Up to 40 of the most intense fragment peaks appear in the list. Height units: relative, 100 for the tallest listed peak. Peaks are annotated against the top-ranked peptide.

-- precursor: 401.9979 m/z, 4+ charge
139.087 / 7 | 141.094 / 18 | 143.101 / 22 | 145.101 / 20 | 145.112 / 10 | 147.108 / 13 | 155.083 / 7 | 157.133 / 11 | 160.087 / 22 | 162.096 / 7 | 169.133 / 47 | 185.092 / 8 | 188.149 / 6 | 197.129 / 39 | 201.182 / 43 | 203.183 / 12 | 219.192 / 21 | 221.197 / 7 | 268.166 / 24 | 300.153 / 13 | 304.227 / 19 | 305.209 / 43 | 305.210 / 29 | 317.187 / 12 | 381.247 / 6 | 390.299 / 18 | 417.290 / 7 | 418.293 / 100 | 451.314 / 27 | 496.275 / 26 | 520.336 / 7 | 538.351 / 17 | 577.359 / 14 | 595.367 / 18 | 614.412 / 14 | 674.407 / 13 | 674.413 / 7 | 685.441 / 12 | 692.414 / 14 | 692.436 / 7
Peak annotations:
internal ALD 300.153
intact tag 305.210
internal PVAL 381.247
a_1 390.299
b_1 418.293
y_1 451.314
internal PVALD 496.275
y_2-H2O 520.336
y_3-H2O 577.359
y_3 595.367
b_3 614.412
y_4-H2O 674.413
y_4 692.414
Proposed peptide: [+304.2054]-LPVALDPGSK[+304.2054] [high]
Calculated mass: 1603.9759 Da; Mass error: -8.3 ppm; Matched intensity: 38%; Observed mass: 1603.962 Da

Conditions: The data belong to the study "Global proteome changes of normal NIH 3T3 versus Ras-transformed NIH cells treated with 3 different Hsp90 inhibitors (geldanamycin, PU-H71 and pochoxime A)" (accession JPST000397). Sample origin: Mus musculus. Experimental condition: material: cultured fibroblast cells; time: 24 h treatment; medium: DMEM with 10% fetal bovine serum; mixed in run: normal NIH-3T3 and Ras-transformed NIH-3T3 cells treated with vehicle (DMSO), geldanamycin, PU-H71 or pochoxime A. The enzyme used for digestion was trypsin. The experiment used TripleTOF 5600 as its mass spectrometer.